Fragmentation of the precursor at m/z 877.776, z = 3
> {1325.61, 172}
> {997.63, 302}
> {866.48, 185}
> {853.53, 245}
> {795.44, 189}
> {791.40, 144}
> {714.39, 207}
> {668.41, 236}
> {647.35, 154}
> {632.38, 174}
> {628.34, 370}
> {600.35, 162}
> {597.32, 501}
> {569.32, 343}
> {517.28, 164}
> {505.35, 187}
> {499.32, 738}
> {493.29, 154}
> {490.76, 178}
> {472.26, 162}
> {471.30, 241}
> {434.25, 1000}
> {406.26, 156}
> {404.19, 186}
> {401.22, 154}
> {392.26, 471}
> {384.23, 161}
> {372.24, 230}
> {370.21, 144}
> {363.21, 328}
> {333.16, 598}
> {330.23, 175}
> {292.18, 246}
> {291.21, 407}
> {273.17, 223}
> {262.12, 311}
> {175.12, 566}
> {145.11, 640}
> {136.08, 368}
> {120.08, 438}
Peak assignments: 291.21 is y(1) +K(itraq4), 392.26 is y(2) +T, 505.35 is y(3) +I, 668.41 is y(4) +Y, 997.63 is y(6) +GK(itraq4), 499.32 is y(6)^2, 600.35 is y(8)^2 +SN(deam), 292.18 is b(1) +(itraq4)-F, 363.21 is b(2) +A, 434.25 is b(3) +A, 597.32 is b(4) +Y, 406.26 is a(3), 569.32 is a(4), 330.23 is GK(itraq4) internal, 404.19 is FQQ internal, 493.29 is GK(itraq4)Y internal, 120.08 is immonium F, 136.08 is immonium Y, 145.11 is tag ion
Proposed peptide: (itraq4)-FAAYFQQGDMESN(deam)GK(itraq4)YITK(itraq4) (98%)
Mods: an iTRAQ 4-plex tag on the N-terminus, deamidation on N13, an iTRAQ 4-plex tag on K15 and an iTRAQ 4-plex tag on K19
Elemental formula: C111[13C]9H179N26[15N]3O35S
Bond coverage: 10 of 18
Protein: Glucose-6-phosphate isomerase (Gpi, P06745)
Species: Mus musculus
Neutral mass: 2630.306 Da

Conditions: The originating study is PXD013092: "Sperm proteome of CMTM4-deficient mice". This one is from Mus musculus. Conditions of this sample: material: sperm; itraq mix: Cmtm4 knockout and wild type. Enzyme used for proteolysis: trypsin. Acquired on Q Exactive.